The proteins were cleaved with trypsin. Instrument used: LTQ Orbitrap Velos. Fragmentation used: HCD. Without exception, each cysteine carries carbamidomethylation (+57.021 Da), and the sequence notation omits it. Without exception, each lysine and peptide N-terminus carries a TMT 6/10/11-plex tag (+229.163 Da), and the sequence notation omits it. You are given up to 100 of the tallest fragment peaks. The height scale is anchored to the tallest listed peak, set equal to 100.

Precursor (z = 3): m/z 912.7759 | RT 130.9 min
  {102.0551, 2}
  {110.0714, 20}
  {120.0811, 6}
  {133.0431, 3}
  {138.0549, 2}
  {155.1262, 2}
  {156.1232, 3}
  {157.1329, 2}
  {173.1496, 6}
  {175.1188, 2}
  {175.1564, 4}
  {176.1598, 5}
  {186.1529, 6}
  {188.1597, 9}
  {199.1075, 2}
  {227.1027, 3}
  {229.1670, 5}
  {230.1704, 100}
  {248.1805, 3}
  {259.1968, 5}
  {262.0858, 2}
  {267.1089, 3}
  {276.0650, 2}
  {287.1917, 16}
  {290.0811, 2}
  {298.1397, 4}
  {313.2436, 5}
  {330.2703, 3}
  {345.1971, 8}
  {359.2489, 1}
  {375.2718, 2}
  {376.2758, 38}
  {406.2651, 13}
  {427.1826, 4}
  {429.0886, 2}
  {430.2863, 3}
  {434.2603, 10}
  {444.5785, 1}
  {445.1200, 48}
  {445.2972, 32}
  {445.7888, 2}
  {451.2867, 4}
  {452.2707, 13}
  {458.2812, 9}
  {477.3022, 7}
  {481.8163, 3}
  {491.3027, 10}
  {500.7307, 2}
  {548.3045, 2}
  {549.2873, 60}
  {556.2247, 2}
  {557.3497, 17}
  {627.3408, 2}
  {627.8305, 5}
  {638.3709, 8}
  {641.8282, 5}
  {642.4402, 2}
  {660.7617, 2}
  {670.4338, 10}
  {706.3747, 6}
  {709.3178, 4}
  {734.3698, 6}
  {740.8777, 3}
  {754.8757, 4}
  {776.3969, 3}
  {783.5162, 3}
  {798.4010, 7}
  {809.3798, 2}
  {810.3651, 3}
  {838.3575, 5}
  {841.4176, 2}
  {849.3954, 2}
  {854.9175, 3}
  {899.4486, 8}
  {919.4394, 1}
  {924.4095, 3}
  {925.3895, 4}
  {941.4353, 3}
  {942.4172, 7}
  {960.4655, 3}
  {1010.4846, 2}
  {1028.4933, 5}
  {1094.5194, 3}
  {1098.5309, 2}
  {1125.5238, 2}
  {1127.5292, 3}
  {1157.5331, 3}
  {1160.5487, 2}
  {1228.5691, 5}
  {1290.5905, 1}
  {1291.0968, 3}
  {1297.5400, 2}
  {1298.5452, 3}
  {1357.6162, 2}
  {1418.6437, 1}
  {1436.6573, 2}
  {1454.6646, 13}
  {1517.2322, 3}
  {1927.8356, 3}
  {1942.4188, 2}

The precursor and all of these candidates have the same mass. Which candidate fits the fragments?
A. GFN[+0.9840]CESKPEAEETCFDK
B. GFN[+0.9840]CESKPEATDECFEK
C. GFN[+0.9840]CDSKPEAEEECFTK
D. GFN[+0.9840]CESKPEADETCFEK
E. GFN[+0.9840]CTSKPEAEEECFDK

Pick A, GFN[+0.9840]CESKPEAEETCFDK.

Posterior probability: 0.99
Explained peaks: intact tag 230.1704 | b3 549.2873 | y1 376.2758 | b1 287.1917 | y10 1454.6646 | a2 406.2651 | b2 434.2603 | y2 491.3027 | y3 638.3709 | y5 899.4486 | y4 798.4010 | CESK internal 734.3698 | imm. F 120.0811 | b7^2+ 641.8282 | y6 1028.4933 | y8 1228.5691 | a1 259.1968 | b5 838.3575 | b9^2+ 754.8757 | b6 925.3895 | b4 709.3178 | PEA internal 298.1397 | PEAE internal 427.1826 | y7 1157.5331 | a5 810.3651 | imm. C(cam) 133.0431 | y14^2+ 1094.5194 | b11^2+ 854.9175 | PEAEE internal 556.2247 | y10-H2O 1436.6573 | imm. E 102.0551 | y6-H2O 1010.4846 | y9 1357.6162 | y1-NH3 359.2489 | b12^2+ 919.4394